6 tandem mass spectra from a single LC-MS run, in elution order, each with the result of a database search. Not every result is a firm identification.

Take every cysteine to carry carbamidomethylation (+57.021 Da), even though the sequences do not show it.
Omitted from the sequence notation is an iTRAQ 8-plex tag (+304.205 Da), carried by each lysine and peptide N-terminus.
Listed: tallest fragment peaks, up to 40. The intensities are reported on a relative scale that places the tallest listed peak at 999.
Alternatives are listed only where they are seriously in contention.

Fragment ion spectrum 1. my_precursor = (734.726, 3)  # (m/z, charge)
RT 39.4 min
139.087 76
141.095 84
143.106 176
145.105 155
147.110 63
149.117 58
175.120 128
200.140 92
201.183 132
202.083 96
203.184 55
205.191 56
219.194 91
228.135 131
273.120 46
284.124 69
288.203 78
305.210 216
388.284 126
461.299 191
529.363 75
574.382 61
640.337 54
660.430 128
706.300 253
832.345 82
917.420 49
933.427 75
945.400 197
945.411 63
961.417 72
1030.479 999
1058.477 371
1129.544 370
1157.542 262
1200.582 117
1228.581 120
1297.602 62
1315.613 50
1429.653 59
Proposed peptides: no peptide assigned

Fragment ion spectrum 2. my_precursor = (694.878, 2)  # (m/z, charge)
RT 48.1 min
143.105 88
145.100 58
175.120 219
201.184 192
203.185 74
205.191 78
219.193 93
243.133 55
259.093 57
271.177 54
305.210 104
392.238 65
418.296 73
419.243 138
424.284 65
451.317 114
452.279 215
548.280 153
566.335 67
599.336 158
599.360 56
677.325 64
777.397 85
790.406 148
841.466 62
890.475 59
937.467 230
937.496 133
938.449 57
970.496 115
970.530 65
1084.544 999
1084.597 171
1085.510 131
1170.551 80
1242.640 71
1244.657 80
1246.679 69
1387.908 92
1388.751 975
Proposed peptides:
1) FFLEGRCR [weak, 50%]
Labelled peaks:
143.105 88 = ?
145.100 58 = ?
175.120 219 = y1+
201.184 192 = ?
203.185 74 = ?
205.191 78 = ?
219.193 93 = ?
243.133 55 = ?
259.093 57 = ?
271.177 54 = ?
305.210 104 = ?
392.238 65 = ?
418.296 73 = ?
419.243 138 = ?
424.284 65 = a1+
451.317 114 = ?
452.279 215 = b1+
548.280 153 = y4+
566.335 67 = ?
599.336 158 = ?
599.360 56 = b2+
677.325 64 = y5+
777.397 85 = ?
790.406 148 = y6+
841.466 62 = b4+
890.475 59 = ?
937.467 230 = y7+
937.496 133 = ?
938.449 57 = ?
970.496 115 = ?
970.530 65 = ?
1084.544 999 = ?
1084.597 171 = ?
1085.510 131 = ?
1170.551 80 = ?
1242.640 71 = ?
1244.657 80 = ?
1246.679 69 = ?
1387.908 92 = ?
1388.751 975 = prec+

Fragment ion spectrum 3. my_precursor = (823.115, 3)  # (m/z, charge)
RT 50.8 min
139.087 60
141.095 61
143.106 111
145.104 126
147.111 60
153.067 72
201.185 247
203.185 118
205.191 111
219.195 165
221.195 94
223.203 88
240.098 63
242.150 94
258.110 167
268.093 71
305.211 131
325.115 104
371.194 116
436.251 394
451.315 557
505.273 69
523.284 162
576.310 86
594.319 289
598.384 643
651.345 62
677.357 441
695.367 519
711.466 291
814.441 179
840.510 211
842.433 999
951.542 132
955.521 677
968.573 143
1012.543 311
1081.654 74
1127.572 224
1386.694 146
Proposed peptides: unassigned

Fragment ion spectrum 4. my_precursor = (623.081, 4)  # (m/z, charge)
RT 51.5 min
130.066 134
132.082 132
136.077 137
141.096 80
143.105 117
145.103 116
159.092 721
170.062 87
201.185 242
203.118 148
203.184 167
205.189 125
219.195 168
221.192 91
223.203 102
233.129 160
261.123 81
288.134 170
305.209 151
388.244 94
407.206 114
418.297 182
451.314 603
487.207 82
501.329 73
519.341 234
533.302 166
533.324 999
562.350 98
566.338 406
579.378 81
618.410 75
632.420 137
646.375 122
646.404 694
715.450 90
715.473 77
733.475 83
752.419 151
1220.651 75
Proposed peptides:
1) LDLPPYESFEELWDK [strong, 90%]
Source protein: HECT-type E3 ubiquitin transferase (NEDD4, A0ABI7Z3X0) | Protein positions: 1294-1308 | Order not shown by the fragments: P4-L12
Labelled peaks:
130.066 134 = ?
132.082 132 = ?
136.077 137 = imm(Y)
141.096 80 = ?
143.105 117 = ?
145.103 116 = ?
159.092 721 = imm(W)
170.062 87 = ?
201.185 242 = ?
203.118 148 = ?
203.184 167 = ?
205.189 125 = ?
219.195 168 = ?
221.192 91 = ?
223.203 102 = ?
233.129 160 = int PY-CO
261.123 81 = int PY
288.134 170 = ?
305.209 151 = intact tag
388.244 94 = ?
407.206 114 = ?
418.297 182 = b1+
451.314 603 = y1+
487.207 82 = ?
501.329 73 = ?
519.341 234 = ?
533.302 166 = ?
533.324 999 = b2+
562.350 98 = ?
566.338 406 = y2+
579.378 81 = ?
618.410 75 = a3+
632.420 137 = ?
646.375 122 = ?
646.404 694 = b3+
715.450 90 = ?
715.473 77 = ?
733.475 83 = ?
752.419 151 = y3+
1220.651 75 = ?

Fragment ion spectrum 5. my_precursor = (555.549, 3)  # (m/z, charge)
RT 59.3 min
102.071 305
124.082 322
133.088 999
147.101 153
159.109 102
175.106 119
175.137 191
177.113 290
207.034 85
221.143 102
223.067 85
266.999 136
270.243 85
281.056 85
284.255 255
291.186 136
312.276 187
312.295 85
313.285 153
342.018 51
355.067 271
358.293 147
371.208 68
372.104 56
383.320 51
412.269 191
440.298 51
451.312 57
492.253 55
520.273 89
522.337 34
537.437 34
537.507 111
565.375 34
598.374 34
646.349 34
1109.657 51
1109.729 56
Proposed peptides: no reliable match

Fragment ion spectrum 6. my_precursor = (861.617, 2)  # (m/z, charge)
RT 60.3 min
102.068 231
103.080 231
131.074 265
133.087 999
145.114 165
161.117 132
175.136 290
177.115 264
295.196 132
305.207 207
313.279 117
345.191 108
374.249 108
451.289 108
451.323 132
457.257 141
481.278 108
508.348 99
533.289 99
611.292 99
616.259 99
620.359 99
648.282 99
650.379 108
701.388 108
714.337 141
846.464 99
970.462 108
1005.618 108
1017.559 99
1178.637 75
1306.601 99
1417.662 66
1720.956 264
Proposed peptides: no confident match

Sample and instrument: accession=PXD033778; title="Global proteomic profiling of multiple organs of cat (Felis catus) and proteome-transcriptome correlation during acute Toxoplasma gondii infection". Sample: Felis catus. The sample: time: 7 days post-infection. Protease: trypsin. Data were collected on TripleTOF 5600.